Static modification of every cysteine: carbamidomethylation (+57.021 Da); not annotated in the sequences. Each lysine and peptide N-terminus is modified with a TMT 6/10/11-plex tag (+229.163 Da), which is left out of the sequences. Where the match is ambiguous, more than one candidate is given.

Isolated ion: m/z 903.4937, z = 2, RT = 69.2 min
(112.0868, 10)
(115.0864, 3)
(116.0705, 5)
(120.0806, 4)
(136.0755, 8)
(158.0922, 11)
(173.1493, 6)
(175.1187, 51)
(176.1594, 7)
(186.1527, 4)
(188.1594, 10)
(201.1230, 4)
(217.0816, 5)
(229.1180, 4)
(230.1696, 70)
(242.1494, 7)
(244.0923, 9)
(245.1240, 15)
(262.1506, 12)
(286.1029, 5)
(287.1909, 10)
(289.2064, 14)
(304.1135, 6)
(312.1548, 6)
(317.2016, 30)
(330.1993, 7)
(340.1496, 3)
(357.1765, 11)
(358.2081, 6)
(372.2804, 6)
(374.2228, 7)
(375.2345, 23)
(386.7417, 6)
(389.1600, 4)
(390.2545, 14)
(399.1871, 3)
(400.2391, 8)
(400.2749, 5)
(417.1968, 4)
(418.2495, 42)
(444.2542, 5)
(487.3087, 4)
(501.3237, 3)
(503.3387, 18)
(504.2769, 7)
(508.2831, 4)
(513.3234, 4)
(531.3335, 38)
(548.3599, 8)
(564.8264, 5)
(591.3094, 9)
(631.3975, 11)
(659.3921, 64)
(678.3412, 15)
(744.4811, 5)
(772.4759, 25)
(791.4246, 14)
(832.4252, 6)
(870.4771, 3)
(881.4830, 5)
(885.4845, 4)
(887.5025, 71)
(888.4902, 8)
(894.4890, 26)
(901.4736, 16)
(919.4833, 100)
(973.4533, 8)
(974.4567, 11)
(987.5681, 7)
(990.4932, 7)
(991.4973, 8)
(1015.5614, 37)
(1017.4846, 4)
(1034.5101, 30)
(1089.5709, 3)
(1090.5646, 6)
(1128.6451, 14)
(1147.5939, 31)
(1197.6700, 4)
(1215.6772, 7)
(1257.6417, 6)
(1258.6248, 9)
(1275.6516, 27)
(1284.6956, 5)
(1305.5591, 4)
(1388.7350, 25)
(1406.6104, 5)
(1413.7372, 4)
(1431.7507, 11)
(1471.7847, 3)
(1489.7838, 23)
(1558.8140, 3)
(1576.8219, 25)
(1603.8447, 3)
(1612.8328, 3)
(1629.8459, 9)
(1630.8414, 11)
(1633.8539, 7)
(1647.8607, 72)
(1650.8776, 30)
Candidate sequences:
1. STLQLDQLSSEISR: 0.99
Theoretical neutral mass: 1804.9733 Da
Precursor error: -0.3 ppm
From protein: Tiggrin (Tig, Q9VMD9)
Species: Drosophila melanogaster
Precursor neutral mass: 1804.973 Da
Order not fixed by the main ion series: none
Fragment annotation:
  175.1187 y1
  262.1506 y2
  375.2345 y3
  504.2769 y4
  591.3094 y5
  678.3412 y6
  791.4246 y7
  919.4833 y8
  1034.5101 y9
  1147.5939 y10
  1275.6516 y11
  1388.7350 y12
  1489.7838 y13
  317.2016 b1
  418.2495 b2
  531.3335 b3
  659.3921 b4
  772.4759 b5
  887.5025 b6
  1015.5614 b7
  1128.6451 b8
  1215.6772 b9
  1431.7507 b11
  158.0922 y1-NH3
  245.1240 y2-NH3
  358.2081 y3-NH3
  901.4736 y8-H2O
  1017.4846 y9-NH3
  1257.6417 y11-H2O
  1258.6248 y11-NH3
  1471.7847 y13-H2O
  400.2391 b2-H2O
  513.3234 b3-H2O
  870.4771 b6-NH3
  1197.6700 b9-H2O
  1284.6956 b10-H2O
  1413.7372 b11-H2O
  289.2064 a1
  390.2545 a2
  503.3387 a3
  631.3975 a4
  744.4811 a5
  987.5681 a7
  894.4890 parent-H2O 2+
  201.1230 LS internal
  217.0816 SE internal
  229.1180 LD internal
  242.1494 LQ internal
  244.0923 DQ internal
  286.1029 SSE-H2O internal
  304.1135 SSE internal
  357.1765 QLD internal
  417.1968 LSSE internal
  112.0868 immonium R-NH3
  230.1696 whole tag

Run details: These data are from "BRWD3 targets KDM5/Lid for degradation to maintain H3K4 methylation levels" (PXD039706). Organism(s): Drosophila melanogaster. Sample conditions: material: embryos; time: 18-24 h after egg laying; extract: anti-HA immunoprecipitation; mixed conditions: BRWD3-HA IP and Oregon-R control IP, 3 replicates each. Enzyme: trypsin. Acquired on Orbitrap Fusion with HCD.